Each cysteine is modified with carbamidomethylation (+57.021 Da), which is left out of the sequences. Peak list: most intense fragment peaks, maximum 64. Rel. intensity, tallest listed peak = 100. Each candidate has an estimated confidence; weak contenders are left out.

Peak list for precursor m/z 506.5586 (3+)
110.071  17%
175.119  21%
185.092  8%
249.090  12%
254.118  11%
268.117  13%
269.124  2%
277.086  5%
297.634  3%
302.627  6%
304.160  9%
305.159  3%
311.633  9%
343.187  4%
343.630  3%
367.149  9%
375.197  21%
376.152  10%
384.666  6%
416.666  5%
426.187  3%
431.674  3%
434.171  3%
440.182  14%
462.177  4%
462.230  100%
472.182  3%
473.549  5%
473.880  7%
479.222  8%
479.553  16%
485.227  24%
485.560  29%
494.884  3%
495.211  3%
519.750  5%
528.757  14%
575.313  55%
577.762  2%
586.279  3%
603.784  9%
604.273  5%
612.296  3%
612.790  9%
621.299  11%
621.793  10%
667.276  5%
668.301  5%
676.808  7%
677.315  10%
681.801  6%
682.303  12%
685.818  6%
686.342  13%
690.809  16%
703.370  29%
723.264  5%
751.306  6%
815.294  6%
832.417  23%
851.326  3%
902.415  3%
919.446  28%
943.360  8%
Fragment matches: y(1)+ +R (175.119), y(2)+ +E (304.160), y(3)+ +A (375.197), y(4)+ +S (462.230), y(5)+ +L (575.313), y(6)+ +Q (703.370), y(7)+ +E (832.417), y(8)+ +S (919.446), y(9)++ +H (528.757), y(11)++ +AN (621.299), y(12)++ +E (685.818), b(2)+ +M(ox)E (277.086), b(6)++ (343.630), b(7)+ +E (815.294), b(8)+ +Q (943.360), b(8)++ (472.182), y(6)-NH3+ (686.342), y(6)-H2O++ (343.187), y(8)-NH3+ (902.415), y(9)-H2O++ (519.750), y(11)-H2O++ (612.296), y(11)-NH3++ (612.790), y(12)-H2O++ (676.808), a(2)+ (249.090), parent-CH4SO+++ (485.227), H immonium (110.071), parent-CH4SO+++ 13C (485.560), y(12)-H2O++ 13C (677.315)
Ranking:
- M(ox)EANHSEQLSAER - near certain
Modified residues: oxidation on M1 | Molecular formula: C59H96N20O25S | Explained intensity: 67% | Cleavages seen: 11 of 12 | Species: Homo sapiens | Neutral mass: 1516.654 Da | Order not shown by the fragments: A3-N4

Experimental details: The biological material was derived from Homo sapiens. The peptides come from proteins digested with trypsin. Fragmented using HCD.